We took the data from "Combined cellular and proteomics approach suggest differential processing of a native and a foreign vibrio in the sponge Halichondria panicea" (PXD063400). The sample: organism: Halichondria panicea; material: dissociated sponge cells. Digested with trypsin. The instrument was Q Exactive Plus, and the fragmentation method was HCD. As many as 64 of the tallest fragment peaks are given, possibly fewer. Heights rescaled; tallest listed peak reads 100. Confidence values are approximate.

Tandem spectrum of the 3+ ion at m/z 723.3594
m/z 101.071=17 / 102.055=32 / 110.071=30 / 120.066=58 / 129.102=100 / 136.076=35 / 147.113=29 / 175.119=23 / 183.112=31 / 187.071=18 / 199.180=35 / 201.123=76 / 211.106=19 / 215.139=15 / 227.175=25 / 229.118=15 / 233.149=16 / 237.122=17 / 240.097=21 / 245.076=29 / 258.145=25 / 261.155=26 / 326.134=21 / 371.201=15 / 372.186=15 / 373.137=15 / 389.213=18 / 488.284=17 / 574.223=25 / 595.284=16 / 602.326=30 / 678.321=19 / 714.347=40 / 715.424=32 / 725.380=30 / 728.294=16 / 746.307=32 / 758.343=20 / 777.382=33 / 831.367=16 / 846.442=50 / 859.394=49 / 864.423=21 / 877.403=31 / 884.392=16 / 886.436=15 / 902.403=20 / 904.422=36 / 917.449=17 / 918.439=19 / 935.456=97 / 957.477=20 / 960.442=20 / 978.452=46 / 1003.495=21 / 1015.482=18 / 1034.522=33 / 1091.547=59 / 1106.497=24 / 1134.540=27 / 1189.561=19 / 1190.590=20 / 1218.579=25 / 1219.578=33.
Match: KYSQGNVSAVGVTYDGHTALT [99%]
Mods: none
Formula: C94H146N26O33
Mass error: +0.8 ppm
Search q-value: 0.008
Stretches of unproven order: K1-N6, D15-A19
Peak labels:
m/z 101.071=17 <Q immonium> / 102.055=32 <y1-H2O> / 110.071=30 <H immonium> / 120.066=58 <y1> / 129.102=100 <n/a> / 136.076=35 <Y immonium> / 147.113=29 <n/a> / 175.119=23 <n/a> / 183.112=31 <n/a> / 187.071=18 <n/a> / 199.180=35 <n/a> / 201.123=76 <n/a> / 211.106=19 <n/a> / 215.139=15 <y2-H2O> / 227.175=25 <n/a> / 229.118=15 <n/a> / 233.149=16 <y2> / 237.122=17 <n/a> / 240.097=21 <n/a> / 245.076=29 <n/a> / 258.145=25 <internal-VSA> / 261.155=26 <n/a> / 326.134=21 <n/a> / 371.201=15 <n/a> / 372.186=15 <internal-NVSA> / 373.137=15 <n/a> / 389.213=18 <n/a> / 488.284=17 <n/a> / 574.223=25 <n/a> / 595.284=16 <n/a> / 602.326=30 <n/a> / 678.321=19 <b6> / 714.347=40 <y7> / 715.424=32 <n/a> / 725.380=30 <n/a> / 728.294=16 <n/a> / 746.307=32 <n/a> / 758.343=20 <n/a> / 777.382=33 <b7> / 831.367=16 <n/a> / 846.442=50 <n/a> / 859.394=49 <y8-H2O> / 864.423=21 <b8> / 877.403=31 <y8> / 884.392=16 <n/a> / 886.436=15 <y18-H2O++> / 902.403=20 <n/a> / 904.422=36 <n/a> / 917.449=17 <b9-H2O> / 918.439=19 <b9-NH3> / 935.456=97 <b9> / 957.477=20 <n/a> / 960.442=20 <y9-H2O> / 978.452=46 <y9> / 1003.495=21 <n/a> / 1015.482=18 <n/a> / 1034.522=33 <b10> / 1091.547=59 <b11> / 1106.497=24 <n/a> / 1134.540=27 <y11> / 1189.561=19 <n/a> / 1190.590=20 <n/a> / 1218.579=25 <n/a> / 1219.578=33 <n/a>.